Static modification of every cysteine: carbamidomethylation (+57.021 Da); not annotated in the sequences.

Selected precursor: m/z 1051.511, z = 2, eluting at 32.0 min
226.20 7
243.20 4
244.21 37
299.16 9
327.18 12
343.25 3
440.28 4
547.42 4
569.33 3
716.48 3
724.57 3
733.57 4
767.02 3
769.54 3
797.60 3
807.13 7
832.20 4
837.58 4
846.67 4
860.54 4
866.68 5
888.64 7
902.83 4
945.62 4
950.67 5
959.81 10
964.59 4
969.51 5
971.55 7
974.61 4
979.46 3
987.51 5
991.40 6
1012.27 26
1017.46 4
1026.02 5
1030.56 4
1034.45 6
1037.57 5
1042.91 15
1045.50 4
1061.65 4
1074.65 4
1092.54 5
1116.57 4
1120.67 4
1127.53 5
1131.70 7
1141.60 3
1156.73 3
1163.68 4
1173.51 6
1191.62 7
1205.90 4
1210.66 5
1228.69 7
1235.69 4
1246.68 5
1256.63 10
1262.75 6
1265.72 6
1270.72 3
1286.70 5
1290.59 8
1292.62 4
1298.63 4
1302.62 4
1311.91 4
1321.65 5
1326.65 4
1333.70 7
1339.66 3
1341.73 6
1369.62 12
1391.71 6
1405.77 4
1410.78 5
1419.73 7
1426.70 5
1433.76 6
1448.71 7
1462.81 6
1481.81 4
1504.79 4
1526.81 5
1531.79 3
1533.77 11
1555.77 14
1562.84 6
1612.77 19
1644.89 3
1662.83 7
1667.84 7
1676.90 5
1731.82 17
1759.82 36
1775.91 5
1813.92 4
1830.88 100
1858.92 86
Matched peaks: y2+ +PK 244.21 | y3+ +V 343.25 | y5+ +GF 547.42 | y7+ +GE 733.57 | y10+ +REI 1131.70 | y11+ +D 1246.68 | y12+ +S 1333.70 | y13+ +E 1462.81 | y14+ +A 1533.77 | y15+ +E 1662.83 | y16+ +I 1775.91 | b2+ +YY 327.18 | b3+ +I 440.28 | b4+ +E 569.33 | b8+ 971.55 | b9+ +R 1127.53 | b10+ +E 1256.63 | b11+ +I 1369.62 | b12+ +G 1426.70 | b13+ +E 1555.77 | b14+ +G 1612.77 | b15+ +F 1759.82 | b16+ +V 1858.92 | y2-H2O+ 226.20 | y7-NH3+ 716.48 | y11-H2O+ 1228.69 | y15-H2O+ 1644.89 | a2+ 299.16 | a15+ 1731.82 | a16+ 1830.88
Proposed sequence: YYIEAESDREIGEGFVPK [very high]
Modifications: none
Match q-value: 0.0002
Precursor neutral mass: 2101.007 Da

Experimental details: The protease here was trypsin. The mass spectrometer was Orbitrap Fusion Lumos. The fragment scans are low resolution (about ±0.5 m/z).